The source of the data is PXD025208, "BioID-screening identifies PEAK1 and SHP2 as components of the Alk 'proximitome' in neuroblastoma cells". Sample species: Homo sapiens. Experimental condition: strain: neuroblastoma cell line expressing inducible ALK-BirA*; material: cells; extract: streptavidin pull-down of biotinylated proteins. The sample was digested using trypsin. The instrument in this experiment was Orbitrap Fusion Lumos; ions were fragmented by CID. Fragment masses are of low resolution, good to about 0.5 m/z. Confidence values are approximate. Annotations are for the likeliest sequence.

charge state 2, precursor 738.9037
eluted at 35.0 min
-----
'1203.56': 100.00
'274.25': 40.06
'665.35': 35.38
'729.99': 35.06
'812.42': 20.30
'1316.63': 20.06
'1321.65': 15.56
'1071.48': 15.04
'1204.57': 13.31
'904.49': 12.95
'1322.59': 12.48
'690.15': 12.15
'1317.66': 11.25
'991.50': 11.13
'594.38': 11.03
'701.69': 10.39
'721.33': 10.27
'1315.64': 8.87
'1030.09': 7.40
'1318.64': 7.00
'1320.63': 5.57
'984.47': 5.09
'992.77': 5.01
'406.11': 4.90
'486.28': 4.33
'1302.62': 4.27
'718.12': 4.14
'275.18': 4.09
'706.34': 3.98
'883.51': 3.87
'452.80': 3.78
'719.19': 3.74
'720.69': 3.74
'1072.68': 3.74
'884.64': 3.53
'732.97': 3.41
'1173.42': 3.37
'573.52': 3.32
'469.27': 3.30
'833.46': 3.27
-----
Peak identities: 274.25: y2 +VR, 486.28: y4 +PN(deam), 812.42: y8, 883.51: y9 +A, 984.47: y10 +T, 1071.48: y11 +S, 406.11: b1 +(tmtpro)-T, 594.38: b3 +ST, 665.35: b4 +A, 833.46: b6 +PA, 904.49: b7 +A, 991.50: b8 +S, 1203.56: b10 +PN(deam), 1302.62: b11 +V, 469.27: y4-NH3, 729.99: parent-H2O++, 1072.68: y11 isotope, 1204.57: b10 isotope
Suggested sequence: (tmtpro)-TSTAPAASPN(deam)VR (very strong, 99%)
Modifications: a TMTpro tag on the N-terminus and deamidation on N10; Molecular formula: C56[13C]7H106N16[15N]2O22; Calculated monoisotopic mass: 1475.7905 Da; Mass error: +1.6 ppm; Matched intensity: 67%; Precursor neutral mass: 1475.793 Da